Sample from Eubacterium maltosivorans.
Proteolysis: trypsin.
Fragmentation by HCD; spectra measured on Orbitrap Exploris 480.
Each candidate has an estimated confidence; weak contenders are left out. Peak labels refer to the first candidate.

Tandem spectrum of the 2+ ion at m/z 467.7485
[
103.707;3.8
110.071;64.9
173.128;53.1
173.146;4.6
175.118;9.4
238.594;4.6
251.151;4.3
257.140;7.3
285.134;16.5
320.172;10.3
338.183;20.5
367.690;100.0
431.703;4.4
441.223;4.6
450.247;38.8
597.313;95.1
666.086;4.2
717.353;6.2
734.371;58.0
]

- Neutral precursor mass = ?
  933.482 Da, calculated as (m/z − 1.00728) × 2.

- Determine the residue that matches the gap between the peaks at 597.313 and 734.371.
  The gap amounts to 137.058; the matching residue is histidine (H) at residue mass 137.059.

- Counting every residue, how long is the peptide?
  7 residues.

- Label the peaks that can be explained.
  367.69 is y5^2; 597.31 is y4; 110.07 is immonium H; 734.37 is y5; 173.13 is a2; 450.25 is y3; 338.18 is b3; 285.13 is int(HF); 320.17 is b3-H2O; 175.12 is y1; 257.14 is int(HF-CO); 717.35 is y5-NH3; 251.15 is int(IH)

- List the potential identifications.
  SIHFFQR
Certainty: 0.98

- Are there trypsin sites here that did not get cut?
  No site was missed.